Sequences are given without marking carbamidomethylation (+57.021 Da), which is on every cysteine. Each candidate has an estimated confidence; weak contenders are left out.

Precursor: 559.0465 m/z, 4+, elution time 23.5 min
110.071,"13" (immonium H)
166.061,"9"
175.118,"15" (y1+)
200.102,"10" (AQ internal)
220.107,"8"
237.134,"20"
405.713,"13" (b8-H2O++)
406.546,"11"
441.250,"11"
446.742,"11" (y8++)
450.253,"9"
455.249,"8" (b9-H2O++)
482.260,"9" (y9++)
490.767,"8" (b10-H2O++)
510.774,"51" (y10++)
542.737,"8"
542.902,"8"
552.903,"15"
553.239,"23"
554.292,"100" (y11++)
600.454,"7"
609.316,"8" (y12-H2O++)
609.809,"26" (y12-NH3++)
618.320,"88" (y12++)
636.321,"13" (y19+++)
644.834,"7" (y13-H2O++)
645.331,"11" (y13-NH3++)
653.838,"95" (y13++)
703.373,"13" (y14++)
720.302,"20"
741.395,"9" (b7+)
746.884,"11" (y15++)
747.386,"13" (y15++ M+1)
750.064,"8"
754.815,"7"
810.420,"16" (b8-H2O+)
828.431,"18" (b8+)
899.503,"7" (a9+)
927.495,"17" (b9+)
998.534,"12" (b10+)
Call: GLRQQGTSVAQSGAQAPGRAHR
Probability correct: 0.90
PTMs: none | Backbone bonds with an ion: 10 of 21 | Protein's organism: Homo sapiens | Stretches of unproven order: G1-R3, Q4-T7, Q15-H21

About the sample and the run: The sample under study is from Homo sapiens. Proteins were subjected to digestion with trypsin. Acquired with HCD fragmentation.